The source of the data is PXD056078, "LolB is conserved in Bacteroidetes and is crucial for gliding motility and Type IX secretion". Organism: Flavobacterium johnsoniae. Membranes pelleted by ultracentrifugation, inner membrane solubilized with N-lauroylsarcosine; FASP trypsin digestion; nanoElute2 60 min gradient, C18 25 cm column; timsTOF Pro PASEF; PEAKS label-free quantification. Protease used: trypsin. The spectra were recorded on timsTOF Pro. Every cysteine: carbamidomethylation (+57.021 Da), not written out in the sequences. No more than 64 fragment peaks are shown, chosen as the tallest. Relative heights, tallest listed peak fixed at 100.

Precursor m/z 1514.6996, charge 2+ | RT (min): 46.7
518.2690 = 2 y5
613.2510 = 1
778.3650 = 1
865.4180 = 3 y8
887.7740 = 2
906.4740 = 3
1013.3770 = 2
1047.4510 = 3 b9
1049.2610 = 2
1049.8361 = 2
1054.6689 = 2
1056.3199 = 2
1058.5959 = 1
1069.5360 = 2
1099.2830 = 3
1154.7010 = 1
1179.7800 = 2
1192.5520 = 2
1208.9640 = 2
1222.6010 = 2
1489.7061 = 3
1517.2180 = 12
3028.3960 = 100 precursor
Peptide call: NQFQDEDAVIGSAISFDPTQSPYQAGSR, 0.60; alternatively something unlisted, 0.40
Neutral mass: 3027.385 Da